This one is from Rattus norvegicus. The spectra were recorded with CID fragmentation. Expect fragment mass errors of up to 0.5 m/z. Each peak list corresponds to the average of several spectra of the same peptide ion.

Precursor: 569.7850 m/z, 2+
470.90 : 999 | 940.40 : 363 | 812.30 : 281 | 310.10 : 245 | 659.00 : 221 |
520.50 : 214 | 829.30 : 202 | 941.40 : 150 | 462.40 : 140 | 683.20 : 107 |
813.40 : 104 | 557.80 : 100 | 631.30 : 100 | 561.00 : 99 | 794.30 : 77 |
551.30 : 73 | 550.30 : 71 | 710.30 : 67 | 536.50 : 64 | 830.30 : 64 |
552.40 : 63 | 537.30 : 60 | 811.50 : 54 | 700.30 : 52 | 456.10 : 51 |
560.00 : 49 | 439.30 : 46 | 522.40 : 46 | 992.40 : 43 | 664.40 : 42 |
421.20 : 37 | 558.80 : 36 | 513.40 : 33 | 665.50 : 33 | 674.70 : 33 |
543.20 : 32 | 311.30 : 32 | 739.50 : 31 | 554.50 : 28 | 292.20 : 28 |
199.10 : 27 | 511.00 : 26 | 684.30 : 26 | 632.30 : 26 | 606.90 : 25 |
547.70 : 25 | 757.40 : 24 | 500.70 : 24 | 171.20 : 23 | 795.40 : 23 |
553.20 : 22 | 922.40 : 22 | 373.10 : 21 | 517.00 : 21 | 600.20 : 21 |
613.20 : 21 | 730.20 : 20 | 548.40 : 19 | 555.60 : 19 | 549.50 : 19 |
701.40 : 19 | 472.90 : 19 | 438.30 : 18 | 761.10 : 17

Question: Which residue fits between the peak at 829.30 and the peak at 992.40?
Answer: Delta = 163.10; match: tyrosine (Y) (residue mass 163.06).

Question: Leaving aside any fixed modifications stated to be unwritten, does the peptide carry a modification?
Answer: No reportable modification.

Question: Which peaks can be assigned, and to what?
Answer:
m/z 683.20: y5
m/z 812.30: y6
m/z 940.40: y7
m/z 470.90: y7++
m/z 520.50: y8++
m/z 199.10: b2
m/z 700.30: b6
m/z 829.30: b7
m/z 992.40: b8
m/z 421.20: y3-H2O
m/z 794.30: y6-H2O
m/z 922.40: y7-H2O
m/z 438.30: b4-H2O
m/z 543.20: a5
m/z 310.10: y2 or b3-NH3
m/z 561.00: prec-H2O++
m/z 684.30: y5 iso1
m/z 701.40: b6 iso1
m/z 795.40: y6-H2O iso1
m/z 813.40: y6 iso1
m/z 830.30: b7 iso1
m/z 941.40: y7 iso1

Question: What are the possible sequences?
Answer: VVKEDEEYK
Conf.: near certain, 99%

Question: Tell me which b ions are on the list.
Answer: b2, b6, b7 and b8.

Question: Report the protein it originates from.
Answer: Acetyl-CoA acetyltransferase, mitochondrial (Acat1, P17764), residues 246 to 254.

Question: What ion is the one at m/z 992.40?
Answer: For m/z 992.40, the assignment is b8: the first 8 residues (VVKEDEEY), charge 1+.